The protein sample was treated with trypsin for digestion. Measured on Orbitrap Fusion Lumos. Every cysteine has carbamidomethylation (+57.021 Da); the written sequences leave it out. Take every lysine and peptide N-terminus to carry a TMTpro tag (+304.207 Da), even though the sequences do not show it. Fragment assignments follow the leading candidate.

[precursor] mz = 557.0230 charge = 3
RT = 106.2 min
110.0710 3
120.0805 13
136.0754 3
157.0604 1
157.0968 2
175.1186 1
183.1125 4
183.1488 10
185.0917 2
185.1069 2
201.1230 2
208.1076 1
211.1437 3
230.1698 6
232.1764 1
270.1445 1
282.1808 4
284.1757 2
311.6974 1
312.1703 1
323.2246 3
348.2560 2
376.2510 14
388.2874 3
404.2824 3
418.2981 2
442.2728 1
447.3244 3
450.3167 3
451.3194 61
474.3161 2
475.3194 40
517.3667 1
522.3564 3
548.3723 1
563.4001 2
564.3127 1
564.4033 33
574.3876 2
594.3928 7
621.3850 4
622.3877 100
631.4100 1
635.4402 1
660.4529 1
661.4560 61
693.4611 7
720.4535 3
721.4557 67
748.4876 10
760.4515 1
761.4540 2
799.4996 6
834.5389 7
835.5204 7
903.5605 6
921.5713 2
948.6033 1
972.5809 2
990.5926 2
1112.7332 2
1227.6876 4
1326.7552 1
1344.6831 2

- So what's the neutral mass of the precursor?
  The value is 1668.047 Da, the product of (m/z − 1.00728) and 3.

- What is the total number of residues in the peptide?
  Length: 10 residues.

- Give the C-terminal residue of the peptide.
  Lysine, written K.

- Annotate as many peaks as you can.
  - y1, 451.3194
- y2, 564.4033
- y3, 661.4560
- y4, 748.4876
- y5, 835.5204
- y6, 948.6033
- b1, 376.2510
- b2, 475.3194
- b3, 622.3877
- b4, 721.4557
- b5, 834.5389
- b6, 921.5713
- b6-H2O, 903.5605
- b7-H2O, 990.5926
- a1, 348.2560
- a2, 447.3244
- a3, 594.3928
- a4, 693.4611
- internal SP-CO, 157.0968
- internal LS-H2O, 183.1125
- internal PL-CO, 183.1488
- internal SP, 185.0917
- internal LS, 201.1230
- internal PL, 211.1437
- Imm-F, 120.0805

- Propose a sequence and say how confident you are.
  AVFVLSSPLK (99%)

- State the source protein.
  Sec1 family domain-containing protein 2 (Scfd2, Q8BTY8), residues 73 to 82.

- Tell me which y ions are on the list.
  y1, y2, y3, y4, y5 and y6.

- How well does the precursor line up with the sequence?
  The m/z should be 557.0230 in theory, so the error is 0.0 ppm.